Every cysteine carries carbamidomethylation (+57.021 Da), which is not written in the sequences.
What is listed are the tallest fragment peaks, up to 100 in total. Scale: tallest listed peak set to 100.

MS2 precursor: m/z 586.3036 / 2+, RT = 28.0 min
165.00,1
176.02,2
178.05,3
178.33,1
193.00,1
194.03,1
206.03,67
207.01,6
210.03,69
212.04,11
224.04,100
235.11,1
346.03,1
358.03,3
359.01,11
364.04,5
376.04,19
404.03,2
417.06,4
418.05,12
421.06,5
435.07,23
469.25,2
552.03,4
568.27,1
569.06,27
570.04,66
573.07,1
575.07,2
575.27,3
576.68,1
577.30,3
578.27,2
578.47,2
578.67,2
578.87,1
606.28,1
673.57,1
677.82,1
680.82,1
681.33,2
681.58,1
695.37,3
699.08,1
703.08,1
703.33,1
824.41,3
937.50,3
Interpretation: AYLEATAFGTK [90%]
Modified residues: none; Calculated mass: 1170.5921 Da; Error: +0.5 ppm; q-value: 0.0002; Protein match: Ribulokinase (araB, P63549); Protein's organism: Staphylococcus aureus; Measured neutral mass: 1170.593 Da; Order not shown by the fragments: A1-Y2, A5-K11
Fragment matches:
ion	m/z
y7	695.37
y8	824.41
y9	937.50
y9++	469.25
b2	235.11
precursor-H2O++	577.30

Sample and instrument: Sampled organism(s): Staphylococcus aureus. The peptides come from proteins digested with trypsin. Instrument used: LTQ Orbitrap. Fragmentation used: CID.